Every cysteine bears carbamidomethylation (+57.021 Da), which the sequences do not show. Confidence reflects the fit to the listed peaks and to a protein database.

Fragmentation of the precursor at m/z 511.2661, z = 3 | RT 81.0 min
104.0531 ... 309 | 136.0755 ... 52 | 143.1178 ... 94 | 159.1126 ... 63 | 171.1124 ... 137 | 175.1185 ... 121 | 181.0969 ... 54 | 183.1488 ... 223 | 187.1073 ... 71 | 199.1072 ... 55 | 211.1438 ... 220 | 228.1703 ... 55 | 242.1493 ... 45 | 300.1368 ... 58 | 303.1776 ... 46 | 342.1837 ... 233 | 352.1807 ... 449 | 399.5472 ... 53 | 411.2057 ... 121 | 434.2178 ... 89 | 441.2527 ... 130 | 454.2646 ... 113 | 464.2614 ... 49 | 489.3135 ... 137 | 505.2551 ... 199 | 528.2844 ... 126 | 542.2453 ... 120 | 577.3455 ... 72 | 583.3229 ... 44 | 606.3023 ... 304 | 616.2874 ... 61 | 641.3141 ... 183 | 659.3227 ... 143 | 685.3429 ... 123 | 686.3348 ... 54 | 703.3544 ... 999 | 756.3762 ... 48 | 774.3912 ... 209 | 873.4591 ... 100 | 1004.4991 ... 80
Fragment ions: 175.1185: y1 +R, 303.1776: y2 +Q, 434.2178: y3 +M, 505.2551: y4 +A, 606.3023: y5 +T, 703.3544: y6 +P, 352.1807: y6^2+, 774.3912: y7 +A, 873.4591: y8 +V, 1004.4991: y9 +M, 187.1073: b2 +VS, 528.2844: b5 +MPI, 659.3227: b6 +M, 685.3429: y6-18, 756.3762: y7-18, 300.1368: b3-18, 641.3141: b6-18, 159.1126: a2, 143.1178: internal VA-28, 171.1124: internal VA, 181.0969: internal PT-18, 183.1488: internal PI-28, 199.1072: internal PT, 211.1438: internal PI, 342.1837: internal MPI, 441.2527: internal PIMV, 104.0531: Imm-M
Top candidate: VSMPIMVAPTAMQR
Confidence in the match: 0.99
Modified residues: none
Error: +2.9 ppm
Matched intensity: 83%
Bonds covered: 10 of 13
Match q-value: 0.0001
Residues whose order the peaks leave open: V1-S2, M3-I5

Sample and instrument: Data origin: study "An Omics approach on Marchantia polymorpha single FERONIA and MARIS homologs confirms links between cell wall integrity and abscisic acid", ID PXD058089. This sample is of Marchantia polymorpha origin. The sample: run type: fraction series; material: thallus with rhizoids; pooled conditions: Tak-1, Tak-2, Mpfer-1, Mpmri-1; extract: strong cation exchange fractionation; fraction: SCX fraction 6. The peptides result from digestion with trypsin. Instrument used: Q Exactive Plus. Fragmentation used: HCD.